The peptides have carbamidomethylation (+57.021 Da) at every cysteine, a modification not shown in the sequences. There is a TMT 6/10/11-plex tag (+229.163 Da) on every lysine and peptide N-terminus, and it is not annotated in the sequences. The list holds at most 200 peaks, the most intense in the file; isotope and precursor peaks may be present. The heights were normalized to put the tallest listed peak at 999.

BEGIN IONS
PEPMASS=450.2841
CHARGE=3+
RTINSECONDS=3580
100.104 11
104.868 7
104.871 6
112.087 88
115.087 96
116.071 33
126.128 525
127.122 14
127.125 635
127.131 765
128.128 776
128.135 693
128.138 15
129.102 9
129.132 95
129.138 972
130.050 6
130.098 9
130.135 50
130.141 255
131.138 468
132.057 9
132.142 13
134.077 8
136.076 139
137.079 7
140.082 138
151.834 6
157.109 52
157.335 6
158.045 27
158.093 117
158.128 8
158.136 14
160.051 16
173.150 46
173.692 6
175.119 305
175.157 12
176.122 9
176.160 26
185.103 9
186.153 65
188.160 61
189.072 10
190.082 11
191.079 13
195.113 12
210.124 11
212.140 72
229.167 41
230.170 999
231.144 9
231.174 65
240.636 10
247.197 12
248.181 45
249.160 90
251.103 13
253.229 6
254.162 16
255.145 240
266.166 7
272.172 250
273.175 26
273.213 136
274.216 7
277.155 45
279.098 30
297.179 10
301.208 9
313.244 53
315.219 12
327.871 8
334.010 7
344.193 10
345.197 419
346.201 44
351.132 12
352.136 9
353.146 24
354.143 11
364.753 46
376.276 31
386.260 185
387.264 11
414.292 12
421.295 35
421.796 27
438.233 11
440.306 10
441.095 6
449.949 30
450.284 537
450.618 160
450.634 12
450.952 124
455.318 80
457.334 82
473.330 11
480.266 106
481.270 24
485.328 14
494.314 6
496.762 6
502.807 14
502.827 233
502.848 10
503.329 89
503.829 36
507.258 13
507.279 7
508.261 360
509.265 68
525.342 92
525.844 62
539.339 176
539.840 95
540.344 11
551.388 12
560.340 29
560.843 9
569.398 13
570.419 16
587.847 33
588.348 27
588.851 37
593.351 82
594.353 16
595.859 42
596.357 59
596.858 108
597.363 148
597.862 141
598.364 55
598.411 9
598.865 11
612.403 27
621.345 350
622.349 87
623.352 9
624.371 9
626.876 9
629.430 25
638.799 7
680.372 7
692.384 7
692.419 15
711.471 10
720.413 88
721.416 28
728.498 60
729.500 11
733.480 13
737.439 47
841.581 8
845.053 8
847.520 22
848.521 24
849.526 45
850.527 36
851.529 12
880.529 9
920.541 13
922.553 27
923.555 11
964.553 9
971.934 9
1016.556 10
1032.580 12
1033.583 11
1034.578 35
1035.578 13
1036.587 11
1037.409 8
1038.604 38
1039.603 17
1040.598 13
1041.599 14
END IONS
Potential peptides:
- DYIVKPR | 0.99
Mods: only the fixed ones | Calculated mass: 1347.8280 Da | Mass error: +1.8 ppm | Share of listed intensity explained: 79% | Backbone bonds with an ion: 6 of 6 | Precursor neutral mass: 1347.830 Da | Residues the ladder does not order: none
Labelled peaks: R-NH3 immonium 112.087, reporter ion 126.128, reporter ion 127.122, reporter ion 127.125, reporter ion 127.131, reporter ion 128.128, reporter ion 128.135, reporter ion 128.138, reporter ion 129.132, reporter ion 129.138, reporter ion 130.135, reporter ion 130.141, reporter ion 131.138, reporter ion 13C 132.142, Y immonium 136.076, Y immonium 13C 137.079, y1-H2O 157.109, y1-NH3 158.093, y1 175.119, y1 13C 176.122, cleaved tag 230.170, cleaved tag 13C 231.174, int YI-CO 249.160, y2-H2O 254.162, y2-NH3 255.145, y2 272.172, y2 13C 273.175, int YI 277.155, y3++ 315.219, b1 345.197, b1 13C 346.201, y4++ 364.753, y5++ 421.295, y5++ 13C 421.796, parent+++ 450.284, parent+++ 13C 450.618, parent+++ 13C2 450.952, int KP 455.318, int VK 457.334, a2 480.266, a2 13C 481.270, y6-NH3++ 494.314, y6++ 502.827, y6++ 13C 503.329, y6++ 13C2 503.829, b2 508.261, b2 13C 509.265, b5++ 539.339, b5++ 13C 539.840, b5++ 13C2 540.344, int IVK 570.419, a3 593.351, a3 13C 594.353, y3-NH3 612.403, b3 621.345, b3 13C 622.349, b3 13C2 623.352, y3 629.430, a4 692.419, y4-NH3 711.471, b4 720.413, b4 13C 721.416, y4 728.498, y4 13C 729.500, int YIVK 733.480, y5 841.581

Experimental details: The sample material stems from Emiliania huxleyi. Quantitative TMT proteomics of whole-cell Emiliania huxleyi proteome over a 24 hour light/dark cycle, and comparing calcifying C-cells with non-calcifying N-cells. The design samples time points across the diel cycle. Digest: trypsin. MS/MS on Q Exactive HF, fragmentation by HCD.